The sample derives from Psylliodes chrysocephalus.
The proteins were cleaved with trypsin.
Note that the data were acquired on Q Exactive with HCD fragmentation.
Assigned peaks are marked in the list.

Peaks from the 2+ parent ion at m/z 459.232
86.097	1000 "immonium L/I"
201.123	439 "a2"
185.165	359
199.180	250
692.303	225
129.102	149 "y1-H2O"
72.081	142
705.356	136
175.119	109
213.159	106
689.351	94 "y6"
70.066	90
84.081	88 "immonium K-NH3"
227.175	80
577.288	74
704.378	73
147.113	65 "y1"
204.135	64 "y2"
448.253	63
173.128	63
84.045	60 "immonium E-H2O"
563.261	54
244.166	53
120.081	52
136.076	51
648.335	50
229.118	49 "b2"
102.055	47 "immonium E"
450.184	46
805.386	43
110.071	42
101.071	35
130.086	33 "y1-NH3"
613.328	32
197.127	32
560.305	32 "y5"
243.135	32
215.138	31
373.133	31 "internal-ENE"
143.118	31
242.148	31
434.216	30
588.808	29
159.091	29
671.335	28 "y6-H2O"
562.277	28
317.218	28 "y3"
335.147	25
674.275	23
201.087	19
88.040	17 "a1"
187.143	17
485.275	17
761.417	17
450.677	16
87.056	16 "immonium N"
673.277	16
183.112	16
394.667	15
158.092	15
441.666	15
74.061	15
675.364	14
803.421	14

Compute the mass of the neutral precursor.
The m/z less the proton mass (1.00728), all multiplied by 2, is 916.449 Da.

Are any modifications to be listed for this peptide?
No, there is none to report.

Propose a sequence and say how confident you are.
DIENEIGK
ID confidence: 98%

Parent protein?
Uncharacterized protein (PSYICH_LOCUS10436, A0A9P0D2P6), residues 195 to 202.

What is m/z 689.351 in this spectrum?
m/z 689.351 is y6: the last 6 residues (ENEIGK), charge 1+.

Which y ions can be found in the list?
y1, y2, y3, y5 and y6.

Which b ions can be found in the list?
b2.